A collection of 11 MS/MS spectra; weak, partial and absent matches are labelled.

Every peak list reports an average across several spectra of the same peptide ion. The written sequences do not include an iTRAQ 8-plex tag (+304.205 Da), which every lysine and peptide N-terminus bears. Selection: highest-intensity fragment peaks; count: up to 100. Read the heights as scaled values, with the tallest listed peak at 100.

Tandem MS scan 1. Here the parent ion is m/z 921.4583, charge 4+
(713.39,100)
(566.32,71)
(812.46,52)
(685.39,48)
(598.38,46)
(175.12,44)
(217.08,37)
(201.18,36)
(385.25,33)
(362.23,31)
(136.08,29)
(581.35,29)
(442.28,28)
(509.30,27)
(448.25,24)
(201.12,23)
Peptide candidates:
* GFGFVTM[Oxidation]SSVSEVEAAAQQFNGYELDGRPLR 0.90
Share of listed intensity explained: 87%
Protein: RNA-binding protein CP29B, chloroplastic (CP29B, Q9ZUU4)
Order not fixed by the main ion series: T6-D26, G27-R28, P29-L30
Peak labels: 136.08 immonium Y, 175.12 y1, 201.12 int. VT, 217.08 int. SE, 362.23 b1, 385.25 y3, 509.30 b2, 566.32 b3, 581.35 y5-NH3, 598.38 y5, 685.39 a4, 713.39 b4, 812.46 b5

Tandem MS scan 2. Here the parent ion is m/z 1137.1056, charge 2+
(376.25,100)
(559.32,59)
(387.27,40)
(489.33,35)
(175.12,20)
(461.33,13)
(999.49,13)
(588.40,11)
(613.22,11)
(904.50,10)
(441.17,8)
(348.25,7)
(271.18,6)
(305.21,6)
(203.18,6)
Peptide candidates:
* AIVNSDLGVTPNNDGDVIR 0.90
Share of listed intensity explained: 98%
Protein: Ribosome-recycling factor, chloroplastic (RRF, Q9M1X0)
Order not fixed by the main ion series: N4-D6, L7-T10, P11-D14, G15-D16, V17-I18
Peak labels: 175.12 y1, 271.18 y2-NH3, 305.21 tag ion, 348.25 a1, 376.25 b1, 387.27 y3, 441.17 int. PNND, 461.33 a2, 489.33 b2, 559.32 y5, 588.40 b3, 613.22 int. PNNDGD, 904.50 b6, 999.49 y9

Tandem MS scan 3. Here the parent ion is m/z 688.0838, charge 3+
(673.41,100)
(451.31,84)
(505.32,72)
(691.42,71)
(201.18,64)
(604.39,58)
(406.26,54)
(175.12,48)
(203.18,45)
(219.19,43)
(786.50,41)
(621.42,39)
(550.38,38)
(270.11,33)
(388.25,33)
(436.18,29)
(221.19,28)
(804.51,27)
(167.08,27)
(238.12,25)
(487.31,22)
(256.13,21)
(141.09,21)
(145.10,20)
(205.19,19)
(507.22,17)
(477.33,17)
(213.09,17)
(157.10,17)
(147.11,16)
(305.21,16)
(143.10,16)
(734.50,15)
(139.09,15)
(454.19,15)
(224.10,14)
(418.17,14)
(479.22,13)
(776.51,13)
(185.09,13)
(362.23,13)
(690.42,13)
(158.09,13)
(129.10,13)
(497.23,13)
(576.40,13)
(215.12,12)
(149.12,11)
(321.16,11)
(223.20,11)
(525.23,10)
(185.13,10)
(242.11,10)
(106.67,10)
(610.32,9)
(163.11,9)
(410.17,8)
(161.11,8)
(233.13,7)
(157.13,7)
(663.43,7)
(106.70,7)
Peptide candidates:
* TVVSIPN[Deamidated]GPSALAVK 0.99
Share of listed intensity explained: 60%
Order not fixed by the main ion series: P6-A11
Peak labels: 157.10 int. PS-CO, 157.13 int. AL-CO, 167.08 int. PS-H2O, 185.09 int. PS, 185.13 int. AL, 213.09 int. PN[Deamidated], 224.10 int. GPS-H2O, 238.12 int. PSA-H2O, 242.11 int. GPS, 256.13 int. PSA, 270.11 int. PN[Deamidated]G, 305.21 tag ion, 406.26 b1, 451.31 y1, 454.19 int. PN[Deamidated]GPS, 477.33 a2, 487.31 b2-H2O, 505.32 b2, 525.23 int. PN[Deamidated]GPSA, 550.38 y2, 576.40 a3, 604.39 b3, 621.42 y3, 663.43 a4, 673.41 b4-H2O, 691.42 b4, 734.50 y4, 776.51 a5, 786.50 b5-H2O, 804.51 b5

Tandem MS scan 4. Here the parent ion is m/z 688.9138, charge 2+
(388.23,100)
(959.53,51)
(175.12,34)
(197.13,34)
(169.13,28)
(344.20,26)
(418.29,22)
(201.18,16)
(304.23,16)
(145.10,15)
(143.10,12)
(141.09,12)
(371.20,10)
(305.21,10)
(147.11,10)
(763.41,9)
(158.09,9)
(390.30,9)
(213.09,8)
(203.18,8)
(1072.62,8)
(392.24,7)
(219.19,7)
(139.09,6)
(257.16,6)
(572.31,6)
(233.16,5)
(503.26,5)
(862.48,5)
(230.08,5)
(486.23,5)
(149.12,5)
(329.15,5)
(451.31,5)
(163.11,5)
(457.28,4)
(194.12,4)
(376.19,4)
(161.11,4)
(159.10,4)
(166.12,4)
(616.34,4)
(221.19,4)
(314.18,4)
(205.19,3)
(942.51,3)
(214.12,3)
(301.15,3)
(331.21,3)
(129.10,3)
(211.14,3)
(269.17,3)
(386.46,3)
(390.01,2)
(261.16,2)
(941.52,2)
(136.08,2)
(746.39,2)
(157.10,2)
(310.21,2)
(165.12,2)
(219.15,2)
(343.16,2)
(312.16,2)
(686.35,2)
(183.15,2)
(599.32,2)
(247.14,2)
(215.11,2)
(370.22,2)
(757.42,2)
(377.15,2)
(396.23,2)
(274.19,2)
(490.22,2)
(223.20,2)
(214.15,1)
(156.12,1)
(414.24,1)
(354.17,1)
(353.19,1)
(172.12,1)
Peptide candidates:
* IPVFLDGGVR 0.99
Share of listed intensity explained: 68%
Order not fixed by the main ion series: none
Peak labels: 129.10 int. GV-CO, 157.10 int. GV, 158.09 y1-NH3, 169.13 int. PV-CO, 175.12 y1, 197.13 int. PV, 214.12 int. GGV, 219.15 int. VF-CO, 230.08 int. DGG, 233.16 int. FL-CO, 247.14 int. VF, 257.16 y2-NH3, 261.16 int. FL, 274.19 y2, 305.21 tag ion, 314.18 y3-NH3, 329.15 int. DGGV, 331.21 y3, 343.16 int. LDGG, 344.20 int. PVF, 370.22 y4-H2O, 371.20 y4-NH3, 376.19 int. FLD, 388.23 y4, 390.30 a1, 418.29 b1, 457.28 int. PVFL, 486.23 y5-NH3, 503.26 y5, 572.31 int. PVFLD, 616.34 y6, 746.39 y7-NH3, 763.41 y7, 862.48 y8, 941.52 y9-H2O, 942.51 y9-NH3, 959.53 y9

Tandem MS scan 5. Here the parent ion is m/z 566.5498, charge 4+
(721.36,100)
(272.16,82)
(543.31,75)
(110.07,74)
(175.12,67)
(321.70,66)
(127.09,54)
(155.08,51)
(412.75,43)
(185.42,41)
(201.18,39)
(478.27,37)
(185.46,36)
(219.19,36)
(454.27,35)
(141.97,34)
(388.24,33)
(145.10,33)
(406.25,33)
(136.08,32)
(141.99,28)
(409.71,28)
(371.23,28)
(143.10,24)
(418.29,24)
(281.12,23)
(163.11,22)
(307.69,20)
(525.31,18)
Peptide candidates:
* THVVTTPGSGFGPGGEGFVR 0.90
Share of listed intensity explained: 62%
Protein: LL-diaminopimelate aminotransferase, chloroplastic (DAP, Q93ZN9)
Order not fixed by the main ion series: T5-G12, G14-E16, G17-V19
Peak labels: 110.07 immonium H, 127.09 int. PG-CO, 155.08 int. PG, 175.12 y1, 272.16 b2++, 321.70 b3++, 371.23 b4++, 406.25 b1, 409.71 y8++, 412.75 b5-H2O++, 478.27 y4, 525.31 b2-H2O, 543.31 b2, 721.36 y7

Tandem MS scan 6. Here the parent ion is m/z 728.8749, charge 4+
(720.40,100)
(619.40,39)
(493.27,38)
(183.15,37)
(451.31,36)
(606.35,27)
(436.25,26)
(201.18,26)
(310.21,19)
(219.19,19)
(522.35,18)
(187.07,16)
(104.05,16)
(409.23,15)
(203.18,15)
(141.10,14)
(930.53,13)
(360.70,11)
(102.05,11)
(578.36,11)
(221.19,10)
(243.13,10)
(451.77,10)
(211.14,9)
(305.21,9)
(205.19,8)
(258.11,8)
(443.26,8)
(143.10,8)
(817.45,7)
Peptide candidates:
* MGINPIMMSAGELESGNAGEPAK 0.90
Share of listed intensity explained: 76%
Protein: Ribulose bisphosphate carboxylase/oxygenase activase, chloroplastic (RCA, P10896)
Order not fixed by the main ion series: M7-E20
Peak labels: 102.05 immonium E, 104.05 immonium M, 183.15 int. PI-CO, 187.07 int. GE, 211.14 int. PI, 243.13 int. EL, 258.11 int. AGE, 305.21 tag ion, 310.21 y3++, 436.25 b1, 451.31 y1, 493.27 b2, 522.35 y2, 578.36 a3, 606.35 b3, 619.40 y3, 720.40 b4, 817.45 b5, 930.53 b6

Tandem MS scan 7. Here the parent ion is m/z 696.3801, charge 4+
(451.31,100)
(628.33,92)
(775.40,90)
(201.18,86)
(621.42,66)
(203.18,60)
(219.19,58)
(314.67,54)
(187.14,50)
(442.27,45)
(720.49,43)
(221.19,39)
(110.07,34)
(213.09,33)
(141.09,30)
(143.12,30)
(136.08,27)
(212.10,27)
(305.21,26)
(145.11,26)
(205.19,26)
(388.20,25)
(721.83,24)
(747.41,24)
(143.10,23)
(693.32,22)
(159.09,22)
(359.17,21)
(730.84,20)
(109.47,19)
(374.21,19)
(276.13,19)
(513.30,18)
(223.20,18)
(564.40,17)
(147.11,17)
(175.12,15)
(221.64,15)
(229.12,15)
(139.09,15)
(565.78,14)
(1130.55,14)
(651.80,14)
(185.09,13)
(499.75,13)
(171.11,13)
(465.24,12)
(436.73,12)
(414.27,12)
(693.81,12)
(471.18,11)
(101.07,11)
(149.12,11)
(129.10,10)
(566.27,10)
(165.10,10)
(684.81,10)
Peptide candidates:
* HADFPGSNN[Deamidated]GTGLFQTIVGLK 0.85
* HADFPGSN[Deamidated]NGTGLFQTIVGLK 0.10
The site of the modification is ambiguous.
Share of listed intensity explained: 57%
Protein: Phosphoribulokinase, chloroplastic (At1g32060, P25697)
Order not fixed by the main ion series: S7-N8, N9-G10, T11-G12, L13-I17
Peak labels, taking the likeliest candidate: 101.07 immonium Q, 110.07 immonium H, 143.12 int. GL-CO, 171.11 int. GL, 221.64 b1++, 276.13 int. FQ, 305.21 tag ion, 314.67 b3++, 388.20 b4++, 414.27 a1, 436.73 b5++, 442.27 b1, 451.31 y1, 465.24 b6++, 471.18 int. PGSNN[Deamidated], 499.75 b7-H2O++, 513.30 b2, 564.40 y2, 565.78 b8++, 566.27 b8++ M+1, 621.42 y3, 628.33 b3, 651.80 b10++, 693.32 b11-H2O++, 693.81 b11-NH3++, 720.49 y4, 721.83 b12-H2O++, 730.84 b12++, 747.41 a4, 775.40 b4, 1130.55 b8

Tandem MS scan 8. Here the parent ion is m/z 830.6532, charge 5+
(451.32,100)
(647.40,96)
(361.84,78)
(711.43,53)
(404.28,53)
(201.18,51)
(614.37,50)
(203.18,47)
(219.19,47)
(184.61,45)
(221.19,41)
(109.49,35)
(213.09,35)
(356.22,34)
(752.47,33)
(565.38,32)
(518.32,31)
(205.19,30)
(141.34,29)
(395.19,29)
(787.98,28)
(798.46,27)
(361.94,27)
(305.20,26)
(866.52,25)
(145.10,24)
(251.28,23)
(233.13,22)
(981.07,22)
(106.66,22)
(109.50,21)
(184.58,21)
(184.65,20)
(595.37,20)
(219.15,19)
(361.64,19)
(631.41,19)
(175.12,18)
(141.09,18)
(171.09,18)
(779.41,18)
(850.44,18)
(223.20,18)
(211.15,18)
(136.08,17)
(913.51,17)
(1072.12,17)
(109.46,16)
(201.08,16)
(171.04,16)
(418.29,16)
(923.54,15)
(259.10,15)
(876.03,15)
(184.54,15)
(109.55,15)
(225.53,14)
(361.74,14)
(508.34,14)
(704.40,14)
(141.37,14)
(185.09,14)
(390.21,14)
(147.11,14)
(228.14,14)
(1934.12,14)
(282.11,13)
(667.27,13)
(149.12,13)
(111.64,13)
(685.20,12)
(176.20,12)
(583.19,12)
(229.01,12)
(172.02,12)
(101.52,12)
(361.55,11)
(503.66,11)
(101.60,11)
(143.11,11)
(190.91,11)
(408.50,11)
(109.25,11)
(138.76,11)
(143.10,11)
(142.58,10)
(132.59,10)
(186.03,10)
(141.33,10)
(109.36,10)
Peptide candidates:
* VNITEKPIASSPDLSVLQSEDSAFVDSPYK 0.90
Share of listed intensity explained: 27%
Protein: Small ribosomal subunit protein cS22 (PSRP2, Q8VYM4)
Order not fixed by the main ion series: T4-K6, P7-I8, S10-P12, D13-D26
Peak labels: 136.08 immonium Y, 356.22 y3++, 404.28 b1, 451.32 y1, 518.32 b2, 614.37 y2, 631.41 b3, 647.40 b6++, 711.43 y3, 752.47 b8++, 787.98 b9++, 798.46 y4, 923.54 b12++

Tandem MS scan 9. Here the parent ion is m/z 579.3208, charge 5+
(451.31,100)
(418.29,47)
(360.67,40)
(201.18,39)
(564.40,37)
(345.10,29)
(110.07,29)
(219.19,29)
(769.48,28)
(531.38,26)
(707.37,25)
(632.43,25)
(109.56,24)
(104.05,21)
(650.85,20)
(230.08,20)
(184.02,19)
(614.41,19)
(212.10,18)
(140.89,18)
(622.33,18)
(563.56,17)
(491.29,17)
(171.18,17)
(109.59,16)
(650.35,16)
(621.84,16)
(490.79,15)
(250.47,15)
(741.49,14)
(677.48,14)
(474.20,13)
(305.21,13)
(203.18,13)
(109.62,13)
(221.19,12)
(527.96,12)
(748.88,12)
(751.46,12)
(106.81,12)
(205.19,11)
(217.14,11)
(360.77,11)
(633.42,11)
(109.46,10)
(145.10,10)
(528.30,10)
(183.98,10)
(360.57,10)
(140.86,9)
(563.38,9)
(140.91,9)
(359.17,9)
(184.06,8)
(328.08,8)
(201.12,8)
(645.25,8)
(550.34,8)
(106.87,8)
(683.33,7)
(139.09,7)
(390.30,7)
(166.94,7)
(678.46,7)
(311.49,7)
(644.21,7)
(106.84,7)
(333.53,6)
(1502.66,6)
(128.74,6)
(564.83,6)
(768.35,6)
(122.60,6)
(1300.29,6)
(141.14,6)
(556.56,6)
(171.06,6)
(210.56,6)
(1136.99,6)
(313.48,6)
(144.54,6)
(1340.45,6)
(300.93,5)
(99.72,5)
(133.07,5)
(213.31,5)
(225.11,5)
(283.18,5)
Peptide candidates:
* IITHPNFN[Deamidated]GNTLDNDIMLIK 0.70
* IITHPN[Deamidated]FNGNTLDNDIMLIK 0.30
The site of the modification is ambiguous.
Peak labels, taking the likeliest candidate: 104.05 immonium M, 110.07 immonium H, 305.21 tag ion, 345.10 int. DND, 359.17 int. PNF, 390.30 a1, 418.29 b1, 451.31 y1, 474.20 int. PNFN[Deamidated], 490.79 b6++, 491.29 b6++ M+1, 531.38 b2, 564.40 y2, 614.41 b3-H2O, 621.84 b8++, 622.33 b8++ M+1, 632.43 b3, 633.42 b3 M+1, 645.25 int. PNFN[Deamidated]GN, 650.35 b9++, 650.85 b9++ M+1, 677.48 y3, 707.37 b10++, 741.49 a4, 748.88 b11-H2O++, 769.48 b4

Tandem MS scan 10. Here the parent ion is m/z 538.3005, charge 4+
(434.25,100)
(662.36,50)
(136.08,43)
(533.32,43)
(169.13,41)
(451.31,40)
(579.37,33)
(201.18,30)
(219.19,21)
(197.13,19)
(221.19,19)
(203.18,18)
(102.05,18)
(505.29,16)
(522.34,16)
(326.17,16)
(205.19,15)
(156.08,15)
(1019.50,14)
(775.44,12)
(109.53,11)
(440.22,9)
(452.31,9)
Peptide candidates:
* EVELEDPVENIGAK 0.99
Share of listed intensity explained: 66%
Order not fixed by the main ion series: E5-D6, P7-I11
Peak labels: 102.05 immonium E, 169.13 int. PV-CO, 197.13 int. PV, 326.17 int. PVE, 434.25 b1, 451.31 y1, 522.34 y2, 533.32 b2, 579.37 y3, 662.36 b3, 775.44 b4, 1019.50 b6

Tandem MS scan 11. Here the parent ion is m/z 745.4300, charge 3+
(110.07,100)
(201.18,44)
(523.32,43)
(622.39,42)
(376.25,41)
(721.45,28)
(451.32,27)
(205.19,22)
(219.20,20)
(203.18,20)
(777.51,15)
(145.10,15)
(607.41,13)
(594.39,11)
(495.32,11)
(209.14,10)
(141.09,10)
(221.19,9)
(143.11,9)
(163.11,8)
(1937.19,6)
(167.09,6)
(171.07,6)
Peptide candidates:
* AFVVVGDGN[Deamidated]GHVGLGVK 0.90
Share of listed intensity explained: 64%
Order not fixed by the main ion series: V5-V12, G13-L14, G15-V16
Peak labels: 110.07 immonium H, 376.25 b1, 451.32 y1, 495.32 a2, 523.32 b2, 594.39 a3, 607.41 y3, 622.39 b3, 721.45 b4, 777.51 y5

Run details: The sample derives from Arabidopsis thaliana. Fragmentation was carried out by HCD.